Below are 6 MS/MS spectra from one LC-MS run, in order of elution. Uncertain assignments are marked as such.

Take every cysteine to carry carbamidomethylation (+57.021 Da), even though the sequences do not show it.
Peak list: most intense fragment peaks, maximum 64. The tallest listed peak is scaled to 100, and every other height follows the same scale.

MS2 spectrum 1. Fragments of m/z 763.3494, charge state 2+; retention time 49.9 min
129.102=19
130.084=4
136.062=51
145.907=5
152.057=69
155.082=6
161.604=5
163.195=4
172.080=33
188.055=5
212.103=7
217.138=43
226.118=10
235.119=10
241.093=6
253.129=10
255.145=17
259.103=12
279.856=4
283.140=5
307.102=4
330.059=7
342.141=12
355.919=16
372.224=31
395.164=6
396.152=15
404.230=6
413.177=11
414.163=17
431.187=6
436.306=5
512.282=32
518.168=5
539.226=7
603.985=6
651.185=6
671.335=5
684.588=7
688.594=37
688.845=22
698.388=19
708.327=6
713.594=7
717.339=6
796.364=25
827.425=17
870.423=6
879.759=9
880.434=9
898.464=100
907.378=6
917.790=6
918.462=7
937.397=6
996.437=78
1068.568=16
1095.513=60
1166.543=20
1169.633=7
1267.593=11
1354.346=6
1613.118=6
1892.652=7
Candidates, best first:
- NGSTAVAESVAS[Phospho]PQK [firm, 99%]
Backbone bonds with an ion: 7 of 14 | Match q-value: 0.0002 | Source protein: TP53-binding protein 1 (TP53BP1, Q12888)
Annotation:
y(1)-H2O 129.10
y(1)-NH3 130.08
int PQ 226.12
b(3)-H2O 241.09
b(3) 259.10
b(4)-H2O 342.14
y(3) 372.22
b(5)-H2O 413.18
b(5)-NH3 414.16
b(5) 431.19
y(5)-H3PO4 512.28
y(4) 539.23
y(7)-H3PO4 698.39
y(7) 796.36
y(8)-H3PO4 827.43
y(9)-H3PO4 898.46
y(9) 996.44
y(11)-H3PO4 1068.57
y(10) 1095.51
y(11) 1166.54
y(12) 1267.59

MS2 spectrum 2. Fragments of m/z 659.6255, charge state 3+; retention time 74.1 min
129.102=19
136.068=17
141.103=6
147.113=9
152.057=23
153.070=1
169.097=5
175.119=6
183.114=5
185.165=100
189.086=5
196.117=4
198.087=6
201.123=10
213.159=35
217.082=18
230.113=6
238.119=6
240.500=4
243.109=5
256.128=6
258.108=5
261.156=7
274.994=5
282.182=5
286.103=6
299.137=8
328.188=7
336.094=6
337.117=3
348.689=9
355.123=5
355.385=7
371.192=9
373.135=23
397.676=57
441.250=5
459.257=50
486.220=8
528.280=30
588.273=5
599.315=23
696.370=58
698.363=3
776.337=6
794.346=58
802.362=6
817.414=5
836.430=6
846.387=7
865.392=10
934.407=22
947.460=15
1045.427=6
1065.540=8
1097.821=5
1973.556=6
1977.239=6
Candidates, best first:
- VLDTSSLTQS[Phospho]APAS[Phospho]PTNK [tentative, 40%]
- VLDTSSLT[Phospho]QSAPAS[Phospho]PTNK [speculative, 25%]
- VLDTSS[Phospho]LTQSAPAS[Phospho]PTNK [speculative, 20%]
- VLDTS[Phospho]SLTQSAPAS[Phospho]PTNK [speculative, 10%]
Same sequence; the site is what is uncertain.
Source protein: Regulatory-associated protein of mTOR (RPTOR, Q8N122)
Annotation under the best match:
y(1)-H2O 129.10
int AP-CO 141.10
y(1) 147.11
int AP 169.10
int SL-H2O 183.11
a(2) 185.17
int TS 189.09
int SL 201.12
b(2) 213.16
int DT 217.08
int TQ 230.11
y(2) 261.16
b(3) 328.19
int S[Phospho]AP 336.09
y(7)-H3PO4^2 348.69
y(7)^2 397.68
y(4)-H2O 441.25
y(4) 459.26
y(5)-H3PO4 528.28
y(6)-H3PO4 599.32
y(7)-H3PO4 696.37
y(7)-H2O 776.34
y(7) 794.35
y(9)-H3PO4 934.41

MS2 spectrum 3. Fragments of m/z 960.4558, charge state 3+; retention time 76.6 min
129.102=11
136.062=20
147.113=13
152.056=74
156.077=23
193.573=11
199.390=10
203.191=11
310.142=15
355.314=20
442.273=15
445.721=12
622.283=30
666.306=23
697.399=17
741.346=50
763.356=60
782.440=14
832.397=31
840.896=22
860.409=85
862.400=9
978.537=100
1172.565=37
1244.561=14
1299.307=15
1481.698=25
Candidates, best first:
- RATLGPTPTT[Phospho]PPQPPDPSQPPPGPMQH [fair, 65%]
- RATLGPTPT[Phospho]TPPQPPDPSQPPPGPMQH [speculative, 20%]
- something else [speculative, 15%]
Same sequence; the site is what is uncertain.
Source protein: E3 ubiquitin-protein ligase PPP1R11 (PPP1R11, O60927)
Annotation under the best match:
y(1) 156.08
int PPD 310.14
b(4) 442.27
int PPDPSQ 622.28
y(6) 666.31
b(7) 697.40
y(14)^2 741.35
y(7) 763.36
y(8) 860.41
b(10)-H3PO4 978.54
y(14) 1481.70

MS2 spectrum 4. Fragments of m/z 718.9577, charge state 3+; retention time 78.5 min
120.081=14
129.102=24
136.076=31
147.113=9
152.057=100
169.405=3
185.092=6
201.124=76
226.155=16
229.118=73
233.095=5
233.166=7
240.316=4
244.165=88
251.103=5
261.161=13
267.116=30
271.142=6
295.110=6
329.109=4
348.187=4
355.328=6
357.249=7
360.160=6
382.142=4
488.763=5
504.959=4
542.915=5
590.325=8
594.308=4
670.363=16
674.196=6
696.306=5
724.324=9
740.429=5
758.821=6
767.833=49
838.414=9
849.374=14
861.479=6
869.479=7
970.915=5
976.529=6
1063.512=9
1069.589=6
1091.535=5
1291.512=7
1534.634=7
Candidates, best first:
- VEMYSGS[Phospho]DDDDDFNKLPK [good, 85%]
- VEMYS[Phospho]GSDDDDDFNKLPK [speculative, 10%]
Same sequence; the site is what is uncertain.
Backbone bonds with an ion: 8 of 17 | Source protein: Eukaryotic translation initiation factor 5B (EIF5B, O60841)
Annotation under the best match:
imm. F 120.08
y(1)-H2O 129.10
imm. Y 136.08
y(1) 147.11
a(2) 201.12
y(2)-H2O 226.16
b(2) 229.12
y(2) 244.17
int YS 251.10
int MY-CO 267.12
int MY 295.11
y(3) 357.25
b(3) 360.16
int MYS 382.14
y(8)^2 488.76
y(13)-H3PO4^2 724.32
y(14)-H3PO4^2 767.83
y(15)-H3PO4^2 849.37
y(7) 861.48
y(9) 1091.54

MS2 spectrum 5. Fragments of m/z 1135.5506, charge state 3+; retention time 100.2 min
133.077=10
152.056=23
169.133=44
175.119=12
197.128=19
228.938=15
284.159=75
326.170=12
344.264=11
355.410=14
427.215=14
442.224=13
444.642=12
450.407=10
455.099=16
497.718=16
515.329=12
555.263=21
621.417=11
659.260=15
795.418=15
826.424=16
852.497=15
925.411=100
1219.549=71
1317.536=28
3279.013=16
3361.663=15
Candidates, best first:
- SALPVSPSISSAPVPVEIENLPQS[Phospho]PGTDQHDR [tentative, 60%]
- something else [tentative, 40%]
Annotation:
int PV-CO 169.13
y(1) 175.12
int PV 197.13
int PVS 284.16
int PVE 326.17
y(9)-H3PO4^2 497.72
y(4) 555.26
y(11)^2 659.26
b(9) 852.50
y(8) 925.41
y(11)-H3PO4 1219.55
y(11) 1317.54

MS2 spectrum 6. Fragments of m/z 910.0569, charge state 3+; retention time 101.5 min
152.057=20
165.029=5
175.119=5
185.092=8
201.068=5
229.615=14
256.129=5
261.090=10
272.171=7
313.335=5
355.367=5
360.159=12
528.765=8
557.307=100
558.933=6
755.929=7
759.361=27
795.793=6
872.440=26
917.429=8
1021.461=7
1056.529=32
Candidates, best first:
- MEVLS[Phospho]PAS[Phospho]PGGLSDGNPSLSDPSTPR [tentative, 60%]
- MEVLS[Phospho]PASPGGLS[Phospho]DGNPSLSDPSTPR [speculative, 15%]
- MEVLSPAS[Phospho]PGGLS[Phospho]DGNPSLSDPSTPR [speculative, 15%]
Same sequence; the site is what is uncertain.
Source protein: Myb/SANT-like DNA-binding domain-containing protein 2 (MSANTD2, Q6P1R3)
Annotation under the best match:
y(1) 175.12
int PS 185.09
b(2) 261.09
y(2) 272.17
b(3) 360.16
y(10)^2 528.77
y(5) 557.31
y(7) 759.36
y(8) 872.44
y(10) 1056.53

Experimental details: The biological source of the sample is Homo sapiens. The study asks how bone marrow adipocytes change the signalling of acute lymphoblastic leukaemia cells. Nalm-6 cells were co-cultured with 3T3-L1 adipocytes or pre-adipocytes for 24 or 72 h, then profiled by label-free phosphoproteomics. There were two biological replicates per condition, each injected twice. Conditions of this sample: strain: Nalm-6; material: leukaemia cells isolated from co-culture; health: acute lymphoblastic leukaemia; medium: RPMI 1640 with 10% FBS; extract: phosphopeptides (TiO2 enrichment). Peptides were generated by digestion with trypsin. Spectrometer: Q Exactive.